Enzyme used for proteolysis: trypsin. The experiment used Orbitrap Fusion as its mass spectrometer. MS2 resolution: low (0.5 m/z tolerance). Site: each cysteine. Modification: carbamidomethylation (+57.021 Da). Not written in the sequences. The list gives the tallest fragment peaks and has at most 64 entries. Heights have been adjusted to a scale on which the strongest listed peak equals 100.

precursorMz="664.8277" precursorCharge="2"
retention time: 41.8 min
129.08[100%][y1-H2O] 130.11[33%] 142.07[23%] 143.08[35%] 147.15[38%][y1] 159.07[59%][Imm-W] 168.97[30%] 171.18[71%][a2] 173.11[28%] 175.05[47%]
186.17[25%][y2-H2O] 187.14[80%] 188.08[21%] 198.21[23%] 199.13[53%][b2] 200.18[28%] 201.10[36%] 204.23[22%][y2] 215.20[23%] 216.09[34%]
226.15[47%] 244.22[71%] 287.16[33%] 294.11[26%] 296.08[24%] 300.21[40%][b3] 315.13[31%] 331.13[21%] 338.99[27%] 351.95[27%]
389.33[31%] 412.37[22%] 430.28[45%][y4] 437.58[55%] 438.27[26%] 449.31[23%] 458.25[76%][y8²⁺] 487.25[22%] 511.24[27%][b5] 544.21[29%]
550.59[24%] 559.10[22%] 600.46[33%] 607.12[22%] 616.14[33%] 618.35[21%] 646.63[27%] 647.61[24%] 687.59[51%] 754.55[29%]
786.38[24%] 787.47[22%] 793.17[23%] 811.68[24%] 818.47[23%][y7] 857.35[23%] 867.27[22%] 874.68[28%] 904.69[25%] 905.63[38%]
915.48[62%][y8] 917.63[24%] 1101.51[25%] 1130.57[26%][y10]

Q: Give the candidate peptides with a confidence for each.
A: VVTNPSDWPEGK
Match probability: 99%

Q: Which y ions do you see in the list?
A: y1, y2, y4, y7, y8 and y10.

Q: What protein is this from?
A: Elongation factor 4 (lepA, I7G5I5), residues 438 to 449.

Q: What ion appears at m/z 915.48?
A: The ion observed at m/z 915.48 is y8. It represents the last 8 residues (PSDWPEGK), charge 1+.